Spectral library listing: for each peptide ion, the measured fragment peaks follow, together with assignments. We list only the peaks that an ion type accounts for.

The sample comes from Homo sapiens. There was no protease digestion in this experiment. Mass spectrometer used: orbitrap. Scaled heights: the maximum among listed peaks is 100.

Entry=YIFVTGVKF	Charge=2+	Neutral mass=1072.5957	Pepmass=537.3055
#m/z  intensidade %  atribuição
86.0969  31  imm L/I
120.0810  18  imm F
136.0757  62  imm Y
166.0863  5  y1
173.1285  1  internal VT-CO
201.1230  2  internal VT
219.1489  7  internal FV-CO
228.1708  4  internal VK
233.1644  3  internal IF-CO
240.1340  2  internal VTG-H2O
247.1443  4  internal FV
249.1596  100  a2
258.1444  4  internal VTG
261.1589  2  internal IF
277.1547  28  b2
294.1810  21  y2
348.1920  2  internal FVT
357.2134  3  internal VTGV
393.2505  2  y3
405.2140  10  internal FVTG
424.2233  8  b3
450.2710  5  y4
551.3184  25  y5
632.3757  2  y6-H2O
650.3880  19  y6
779.4430  1  y7-H2O
797.4546  79  y7
910.5421  5  y8
//
Estimated confidence: firm, 99%

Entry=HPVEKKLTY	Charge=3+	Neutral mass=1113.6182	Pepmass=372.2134
#m/z  intensidade %  atribuição
136.0763  100  imm Y
182.0819  34  y1
235.1201  26  b2
283.1300  6  y2
306.1934  6  a3
316.1782  28  b3-H2O
334.1887  12  b3
351.2099  6  b6-H2O²⁺
445.2199  3  b4-H2O
463.2318  4  b4
524.3090  5  y4
573.3181  4  b5-H2O
652.4055  3  y5
701.4117  3  b6-H2O
781.4518  4  y6
814.4988  6  b7-H2O
//
Estimated confidence: firm, 99%